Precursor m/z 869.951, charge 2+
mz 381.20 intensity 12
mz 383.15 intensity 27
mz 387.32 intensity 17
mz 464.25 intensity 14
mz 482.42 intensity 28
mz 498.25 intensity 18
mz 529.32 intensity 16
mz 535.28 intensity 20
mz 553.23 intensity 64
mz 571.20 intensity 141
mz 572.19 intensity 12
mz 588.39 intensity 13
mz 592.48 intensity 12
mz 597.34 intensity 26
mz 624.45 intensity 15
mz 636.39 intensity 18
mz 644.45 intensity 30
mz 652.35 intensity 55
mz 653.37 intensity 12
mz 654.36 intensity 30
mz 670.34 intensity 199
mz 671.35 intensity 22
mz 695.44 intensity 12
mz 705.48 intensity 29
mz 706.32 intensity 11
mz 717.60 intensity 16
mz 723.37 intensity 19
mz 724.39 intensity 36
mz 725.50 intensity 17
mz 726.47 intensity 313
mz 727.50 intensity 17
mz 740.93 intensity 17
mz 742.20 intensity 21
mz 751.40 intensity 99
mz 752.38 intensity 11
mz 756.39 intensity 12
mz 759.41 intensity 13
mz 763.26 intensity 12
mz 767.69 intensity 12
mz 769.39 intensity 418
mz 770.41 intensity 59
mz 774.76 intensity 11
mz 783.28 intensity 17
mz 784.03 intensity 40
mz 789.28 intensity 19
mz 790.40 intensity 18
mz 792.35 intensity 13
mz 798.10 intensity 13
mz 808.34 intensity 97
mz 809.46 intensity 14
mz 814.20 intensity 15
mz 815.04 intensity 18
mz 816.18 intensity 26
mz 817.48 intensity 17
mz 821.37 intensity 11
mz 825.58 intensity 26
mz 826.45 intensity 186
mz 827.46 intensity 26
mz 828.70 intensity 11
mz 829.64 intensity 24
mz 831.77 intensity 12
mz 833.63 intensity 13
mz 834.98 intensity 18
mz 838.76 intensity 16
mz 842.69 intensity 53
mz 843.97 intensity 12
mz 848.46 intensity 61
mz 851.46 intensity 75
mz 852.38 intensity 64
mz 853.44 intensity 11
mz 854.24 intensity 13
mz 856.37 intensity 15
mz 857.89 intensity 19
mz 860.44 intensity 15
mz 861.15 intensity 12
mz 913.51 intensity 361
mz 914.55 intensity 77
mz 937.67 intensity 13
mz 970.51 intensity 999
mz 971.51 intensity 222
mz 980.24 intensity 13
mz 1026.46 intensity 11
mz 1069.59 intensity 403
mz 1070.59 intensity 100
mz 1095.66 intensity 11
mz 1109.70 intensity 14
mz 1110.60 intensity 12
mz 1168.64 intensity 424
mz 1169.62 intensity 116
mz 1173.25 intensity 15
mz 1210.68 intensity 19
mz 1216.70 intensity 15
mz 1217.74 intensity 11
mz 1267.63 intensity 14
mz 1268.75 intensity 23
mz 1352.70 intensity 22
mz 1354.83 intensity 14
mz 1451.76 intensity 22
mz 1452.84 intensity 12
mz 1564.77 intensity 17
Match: TADPSVVVGPGDDAAVIR
Certainty: 0.99
Modifications: none
Chemical formula: C74H123N21O27
Backbone bonds with an ion: 8 of 17
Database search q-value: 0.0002
Annotation:
553.23 b6-H2O
571.20 b6
572.19 b6 13C
644.45 y6
652.35 b7-H2O
653.37 b7-H2O 13C
670.34 b7
671.35 b7 13C
726.47 y15++
751.40 b8-H2O
752.38 b8-H2O 13C
769.39 b8
770.41 b8 13C
784.03 y16++
808.34 b9-H2O
809.46 b9-H2O 13C
826.45 b9
827.46 b9 13C
913.51 y9
914.55 y9 13C
970.51 y10
971.51 y10 13C
1069.59 y11
1070.59 y11 13C
1168.64 y12
1169.62 y12 13C
1352.70 b15

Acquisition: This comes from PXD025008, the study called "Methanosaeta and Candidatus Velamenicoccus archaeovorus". Sample conditions: run type: fraction series; organism: Methanosaeta and Candidatus Velamenicoccus archaeovorus (enrichment culture); material: cells; medium: methanogenic medium with limonene as carbon source; extract: 10 000 S pellet (10kS cells); fraction: gel slice 02. Enzyme used for proteolysis: trypsin. MS/MS on LTQ Orbitrap Velos, fragmentation by CID. MS2 resolution: low (0.5 m/z tolerance).